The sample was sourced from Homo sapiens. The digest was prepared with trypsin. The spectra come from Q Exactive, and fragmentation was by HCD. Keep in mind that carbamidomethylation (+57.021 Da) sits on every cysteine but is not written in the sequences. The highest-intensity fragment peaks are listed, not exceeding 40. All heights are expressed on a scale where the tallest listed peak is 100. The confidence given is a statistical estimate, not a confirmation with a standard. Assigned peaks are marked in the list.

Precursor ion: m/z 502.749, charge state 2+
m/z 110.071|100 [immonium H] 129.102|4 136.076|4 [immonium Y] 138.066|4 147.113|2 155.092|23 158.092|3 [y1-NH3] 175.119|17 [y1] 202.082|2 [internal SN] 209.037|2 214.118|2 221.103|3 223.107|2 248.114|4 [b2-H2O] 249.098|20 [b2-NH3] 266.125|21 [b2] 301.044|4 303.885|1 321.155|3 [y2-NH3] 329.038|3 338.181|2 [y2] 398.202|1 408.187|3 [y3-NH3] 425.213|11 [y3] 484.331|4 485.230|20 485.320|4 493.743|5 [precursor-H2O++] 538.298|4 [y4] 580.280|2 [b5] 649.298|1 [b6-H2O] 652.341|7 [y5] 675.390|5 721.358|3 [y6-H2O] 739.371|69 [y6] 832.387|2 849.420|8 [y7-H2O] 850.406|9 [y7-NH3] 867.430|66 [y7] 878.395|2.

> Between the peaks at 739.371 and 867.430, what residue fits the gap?
The observed gap, 128.059, agrees with the residue mass of glutamine (Q), 128.059.

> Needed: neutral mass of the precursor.
Taking the proton mass 1.00728 off the m/z and then multiplying by 2 gives 1003.483 Da.

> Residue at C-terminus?
R, that is, arginine.

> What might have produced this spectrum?
HQSNISYR
Confidence in the match: very high, 99%
Lower-ranked matches: none close

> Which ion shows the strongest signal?
m/z 110.071 is identified as immonium H, representing the immonium ion of histidine.

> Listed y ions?
y1, y2, y3, y4, y5, y6 and y7.